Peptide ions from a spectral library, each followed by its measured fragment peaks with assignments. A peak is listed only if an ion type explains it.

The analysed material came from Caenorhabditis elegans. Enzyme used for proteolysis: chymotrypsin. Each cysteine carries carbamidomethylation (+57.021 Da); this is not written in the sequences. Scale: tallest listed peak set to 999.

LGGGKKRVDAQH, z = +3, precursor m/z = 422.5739
143.118 53 a2
156.077 999 y1
171.113 74 b2
186.124 69 int(GK)
266.125 31 y2-H2O
267.109 102 y2-NH3
338.146 27 y3-NH3
355.173 69 y3
470.200 19 y4
567.812 51 y11-H2O++
569.268 15 y5
708.344 17 y6-NH3
725.370 35 y6
836.441 32 y7-NH3
853.468 123 y7
911.543 46 b9
1021.556 24 y9-NH3
1038.582 72 y9
1078.579 65 y10-NH3
1095.604 169 y10
1135.601 181 y11-NH3
1152.625 605 y11
Est. probability: 99%

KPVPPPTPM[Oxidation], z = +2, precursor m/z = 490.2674
102.055 23 y1-CH4SO
166.053 212 y1
169.134 47 int(PV-CO)
195.113 71 int(PP)
197.129 52 int(PV)
199.108 191 y2-CH4SO
226.156 79 b2
263.106 999 y2
278.150 35 int(PPT-H2O)
296.161 46 int(PPT)
307.213 247 b3-H2O
325.224 242 b3
346.144 23 y3-H2O
393.214 162 int(PPPT)
404.267 52 b4-H2O
422.277 88 b4
443.197 30 y4-H2O
494.262 48 y5-CH4SO
519.330 35 b5
540.249 61 y5-H2O
558.260 76 y5
591.317 52 y6-CH4SO
616.384 21 b6
637.302 225 y6-H2O
655.313 72 y6
689.436 46 a7
699.420 135 b7-H2O
717.430 176 b7
Est. probability: 99%

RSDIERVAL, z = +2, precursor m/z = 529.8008
102.055 224 immonium E
132.102 424 y1
203.139 345 y2
359.168 999 b3
399.234 197 y7-H2O++
458.308 266 y4
464.254 364 b8++
472.252 454 b4
587.352 304 y5
601.294 503 b5
700.435 926 y6
740.368 941 b6-NH3
757.396 572 b6
815.463 362 y7
839.436 234 b7-NH3
902.493 677 y8
Est. probability: 99%

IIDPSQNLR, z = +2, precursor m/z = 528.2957
175.119 34 y1
185.092 20 int(PS)
199.181 303 a2
201.124 18 int(ID-CO)
227.176 62 b2
229.118 18 int(ID)
342.203 35 b3
385.220 13 y3-NH3
402.246 20 y3
427.194 10 int(PSQN)
530.305 40 y4
540.278 17 int(PSQNL)
617.337 102 y5
696.379 26 y6-H2O
714.390 999 y6
811.407 13 y7-H2O
829.417 287 y7
942.500 30 y8
Est. probability: 99%

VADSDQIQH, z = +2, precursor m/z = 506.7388
101.071 61 immonium Q
110.071 233 immonium H
143.118 999 a2
156.077 636 y1
159.077 67 int(AD-CO)
171.113 653 b2
175.072 80 int(DS-CO)
187.072 125 int(AD)
203.067 129 int(DS)
216.098 103 int(DQ-CO)
242.150 76 int(QI)
244.093 285 int(DQ)
266.125 415 y2-H2O
284.136 399 y2
286.140 173 b3
300.083 116 int(DSD-H2O)
318.094 99 int(DSD)
331.125 243 int(SDQ)
357.178 65 int(DQI)
397.220 276 y3
444.210 119 int(SDQI)
446.153 457 int(DSDQ)
525.278 157 y4
640.307 145 y5
709.328 62 y6-H2O
727.338 304 y6
824.355 79 y7-H2O
842.366 584 y7
895.393 289 y8-H2O
913.406 596 y8
Est. probability: 99%